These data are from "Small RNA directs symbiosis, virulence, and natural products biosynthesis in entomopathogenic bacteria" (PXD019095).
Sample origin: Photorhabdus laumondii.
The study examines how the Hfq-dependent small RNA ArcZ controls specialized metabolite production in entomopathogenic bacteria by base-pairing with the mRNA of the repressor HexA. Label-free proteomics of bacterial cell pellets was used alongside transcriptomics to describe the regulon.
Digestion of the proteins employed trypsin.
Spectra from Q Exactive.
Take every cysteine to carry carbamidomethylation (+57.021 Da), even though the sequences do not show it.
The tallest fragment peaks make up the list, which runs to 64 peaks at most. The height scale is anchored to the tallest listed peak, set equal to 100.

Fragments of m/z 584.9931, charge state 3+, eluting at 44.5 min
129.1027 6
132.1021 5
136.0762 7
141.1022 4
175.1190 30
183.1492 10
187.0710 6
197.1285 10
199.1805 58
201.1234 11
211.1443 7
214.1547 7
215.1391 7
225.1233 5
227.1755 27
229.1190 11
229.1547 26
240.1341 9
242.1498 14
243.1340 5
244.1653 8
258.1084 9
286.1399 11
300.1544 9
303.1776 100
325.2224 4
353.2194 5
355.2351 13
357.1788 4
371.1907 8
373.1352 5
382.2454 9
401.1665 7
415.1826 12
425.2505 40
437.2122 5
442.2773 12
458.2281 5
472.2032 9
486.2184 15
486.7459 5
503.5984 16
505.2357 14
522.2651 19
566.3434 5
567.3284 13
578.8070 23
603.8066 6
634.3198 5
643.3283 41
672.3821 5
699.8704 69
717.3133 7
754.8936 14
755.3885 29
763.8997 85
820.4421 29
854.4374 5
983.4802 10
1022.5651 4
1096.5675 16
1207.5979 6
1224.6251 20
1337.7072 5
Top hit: ILQIELAVRPDSDQR, probability 99%
PTMs: none | Precursor mass error: +2.5 ppm | Share of listed intensity explained: 62% | Cleavages seen: 12 of 14 | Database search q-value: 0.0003 | From protein: Ribosomal RNA large subunit methyltransferase J (rlmJ, A0A6L9JST6) | Organism: Photorhabdus laumondii | Precursor neutral mass: 1751.957 Da
Explained peaks: 175.1190 = y1, 303.1776 = y2, 505.2357 = y4, 717.3133 = y6, 437.2122 = y7^2+, 486.7459 = y8^2+, 522.2651 = y9^2+, 578.8070 = y10^2+, 643.3283 = y11^2+, 699.8704 = y12^2+, 763.8997 = y13^2+, 820.4421 = y14^2+, 227.1755 = b2, 355.2351 = b3, 634.3198 = y11-18^2+, 754.8936 = y13-18^2+, 755.3885 = y13-17^2+, 199.1805 = a2, 214.1547 = int. LQ-28, 215.1391 = int. IE-28, 225.1233 = int. IE-18, 242.1498 = int. LQ, 243.1340 = int. IE, 371.1907 = int. QIE